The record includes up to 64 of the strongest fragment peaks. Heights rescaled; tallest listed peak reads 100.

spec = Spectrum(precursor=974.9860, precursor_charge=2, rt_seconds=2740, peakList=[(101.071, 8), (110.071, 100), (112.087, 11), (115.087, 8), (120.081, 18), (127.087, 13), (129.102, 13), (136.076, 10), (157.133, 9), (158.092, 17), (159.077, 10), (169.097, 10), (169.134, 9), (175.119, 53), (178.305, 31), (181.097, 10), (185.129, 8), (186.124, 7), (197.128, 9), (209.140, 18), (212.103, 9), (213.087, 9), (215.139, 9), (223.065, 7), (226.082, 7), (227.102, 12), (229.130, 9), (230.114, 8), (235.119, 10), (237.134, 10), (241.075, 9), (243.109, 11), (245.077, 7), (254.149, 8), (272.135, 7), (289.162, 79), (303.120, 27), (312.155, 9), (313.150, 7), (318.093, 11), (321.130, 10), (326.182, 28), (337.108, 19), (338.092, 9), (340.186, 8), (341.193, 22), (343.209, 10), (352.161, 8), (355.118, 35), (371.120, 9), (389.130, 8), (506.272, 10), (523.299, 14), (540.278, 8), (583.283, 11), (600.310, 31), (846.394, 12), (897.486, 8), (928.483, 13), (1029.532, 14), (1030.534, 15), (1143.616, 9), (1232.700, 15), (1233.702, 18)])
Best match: LASDDASFITGATVPVDGGR - fairly high
Intensity explained: 35%
Bonds covered: 6 of 19
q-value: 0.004
Protein: Uncharacterized protein (O3P69_020355, A0AAW0TLD8)
Location: 222-241
Specificity: one end was not made by the enzyme
Stretches of unproven order: L1-A2, S3-I9, G11-V14, P15-D17
Peak identities:
289.162,y3
175.119,y1
600.310,y6
120.081,imm. F
158.092,y1-NH3
1030.534,y11 M+1
1029.532,y11
928.483,y10
318.093,int. SDD
112.087,imm. R-NH3
583.283,y6-NH3
212.103,int. TGA-H2O
312.155,int. PVD
157.133,a2
389.130,int. ASDD
185.129,b2
230.114,int. TGA
254.149,b3-H2O
272.135,y3-NH3

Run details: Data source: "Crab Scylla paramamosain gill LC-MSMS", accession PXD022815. Material from Scylla paramamosain was analysed. Enzymatic digestion was performed using trypsin. The measurements used Orbitrap Fusion Lumos as the mass spectrometer and HCD for fragmentation.